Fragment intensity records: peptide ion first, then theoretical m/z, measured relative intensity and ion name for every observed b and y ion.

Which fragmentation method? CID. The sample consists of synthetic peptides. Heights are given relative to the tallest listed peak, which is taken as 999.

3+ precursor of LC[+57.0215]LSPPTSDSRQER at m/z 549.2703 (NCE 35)
(175.119 6) <y1>
(274.122 125) <b2>
(304.162 1) <y2>
(338.180 27) <y5^2+>
(387.206 47) <b3>
(395.694 2) <y6^2+>
(432.220 4) <y3>
(439.210 3) <y7^2+>
(474.238 36) <b4>
(538.260 55) <y9^2+>
(571.291 2) <b5>
(586.786 306) <y10^2+>
(607.795 3) <b11^2+>
(630.302 311) <y11^2+>
(668.344 3) <b6>
(675.353 5) <y5>
(686.844 999) <y12^2+>
(736.346 13) <b13^2+>
(766.860 76) <y13^2+>
(769.391 1) <b7>
(790.380 2) <y6>
(856.423 2) <b8>
(877.412 1) <y7>
(971.450 3) <b9>
(978.460 1) <y8>
(1075.513 1) <y9>

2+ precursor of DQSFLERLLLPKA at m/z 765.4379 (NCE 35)
(218.150 7) <y2>
(244.093 12) <b2>
(315.203 287) <y3>
(331.125 5) <b3>
(428.287 85) <y4>
(438.714 5) <b7^2+>
(470.303 4) <y8^2+>
(478.193 5) <b4>
(495.256 14) <b8^2+>
(526.845 5) <y9^2+>
(541.371 16) <y5>
(551.798 9) <b9^2+>
(591.277 10) <b5>
(600.379 25) <y10^2+>
(608.340 15) <b10^2+>
(643.895 44) <y11^2+>
(654.455 21) <y6>
(656.867 28) <b11^2+>
(707.924 473) <y12^2+>
(720.320 66) <b6>
(720.914 66) <b12^2+>
(810.556 48) <y7>
(876.421 25) <b7>
(939.599 41) <y8>
(989.505 42) <b8>
(1052.683 36) <y9>
(1102.589 239) <b9>
(1199.751 33) <y10>
(1215.673 999) <b10>
(1286.783 20) <y11>
(1312.726 4) <b11>

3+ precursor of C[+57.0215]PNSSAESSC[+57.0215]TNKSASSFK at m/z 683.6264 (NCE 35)
(258.091 101) <b2>
(270.145 21) <y5^2+>
(294.181 15) <y2>
(372.134 65) <b3>
(377.708 23) <y7^2+>
(381.213 42) <y3>
(459.166 90) <b4>
(468.245 80) <y4>
(485.254 66) <y9^2+>
(539.282 80) <y5>
(546.198 44) <b5>
(565.269 80) <y10^2+>
(608.785 173) <y11^2+>
(617.235 89) <b6>
(652.301 910) <y12^2+>
(712.282 9) <b13^2+>
(716.822 380) <y13^2+>
(746.277 77) <b7>
(752.341 641) <y14^2+>
(754.409 72) <y7>
(791.317 40) <b15^2+>
(795.857 717) <y15^2+>
(833.309 41) <b8>
(839.373 650) <y16^2+>
(868.452 83) <y8>
(878.349 97) <b17^2+>
(896.394 999) <y17^2+>
(920.341 54) <b9>
(944.921 268) <y18^2+>
(951.883 38) <b18^2+>
(969.500 34) <y9>
(1080.372 31) <b10>
(1129.531 31) <y10>
(1181.420 14) <b11>
(1216.563 13) <y11>
(1295.463 6) <b12>
(1303.595 16) <y12>

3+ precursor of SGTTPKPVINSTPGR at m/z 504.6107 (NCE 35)
(145.061 1) <b2>
(165.100 15) <y3^2+>
(175.119 16) <y1>
(215.624 8) <y4^2+>
(232.140 10) <y2>
(246.108 27) <b3>
(259.140 14) <y5^2+>
(316.162 179) <y6^2+>
(329.193 525) <y3>
(335.182 9) <b7^2+>
(347.156 90) <b4>
(372.704 82) <y7^2+>
(384.716 12) <b8^2+>
(422.238 12) <y8^2+>
(430.241 184) <y4>
(441.258 126) <b9^2+>
(444.209 1) <b5>
(470.764 5) <y9^2+>
(498.280 103) <b10^2+>
(517.273 197) <y5>
(541.796 132) <b11^2+>
(572.304 5) <b6>
(583.338 999) <y11^2+>
(592.320 68) <b12^2+>
(631.316 221) <y6>
(633.862 70) <y12^2+>
(640.846 8) <b13^2+>
(669.357 10) <b7>
(684.386 24) <y13^2+>
(712.896 5) <y14^2+>
(744.400 8) <y7>
(768.425 142) <b8>
(843.468 2) <y8>
(881.509 149) <b9>
(995.552 16) <b10>
(1082.584 2) <b11>
(1165.669 1) <y11>
(1183.632 2) <b12>

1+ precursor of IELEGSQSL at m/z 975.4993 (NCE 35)
(347.193 21) <y3>
(356.218 38) <b3>
(434.225 28) <y4>
(485.261 108) <b4>
(491.246 152) <y5>
(542.282 74) <b5>
(620.289 285) <y6>
(629.314 181) <b6>
(733.373 878) <y7>
(757.373 999) <b7>
(844.405 733) <b8>
(862.415 50) <y8>